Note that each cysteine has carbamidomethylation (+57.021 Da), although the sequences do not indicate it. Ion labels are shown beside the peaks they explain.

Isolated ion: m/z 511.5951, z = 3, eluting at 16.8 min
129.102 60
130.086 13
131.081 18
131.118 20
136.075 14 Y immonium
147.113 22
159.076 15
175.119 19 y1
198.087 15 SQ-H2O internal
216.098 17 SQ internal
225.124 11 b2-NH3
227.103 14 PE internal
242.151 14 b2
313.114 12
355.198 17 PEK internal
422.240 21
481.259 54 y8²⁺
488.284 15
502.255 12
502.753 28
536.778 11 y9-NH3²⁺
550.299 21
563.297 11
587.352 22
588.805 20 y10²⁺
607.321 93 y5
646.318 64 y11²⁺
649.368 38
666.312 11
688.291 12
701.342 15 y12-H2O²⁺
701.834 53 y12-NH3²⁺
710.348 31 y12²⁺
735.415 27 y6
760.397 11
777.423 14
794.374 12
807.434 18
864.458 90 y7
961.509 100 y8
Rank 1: LQDSQPEKPYTAR
Confidence: 0.99
Elemental formula: C66H105N19O23; Monoisotopic mass: 1531.7631 Da; Cleavages seen: 8 of 12; Protein match: AIG1-type G domain-containing protein (KIW84_050072, A0A9D4WIU8); Residues: 745-757; Neutral mass: 1531.763 Da

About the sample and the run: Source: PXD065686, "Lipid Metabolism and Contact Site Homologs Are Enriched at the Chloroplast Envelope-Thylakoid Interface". The sample originates from Lathyrus oleraceus. Sample details: material: chloroplast membrane fraction; extract: sucrose gradient membrane fraction, in-gel tryptic digest. Cleavage enzyme: trypsin. The mass spectrometer used for acquisition was Orbitrap Eclipse.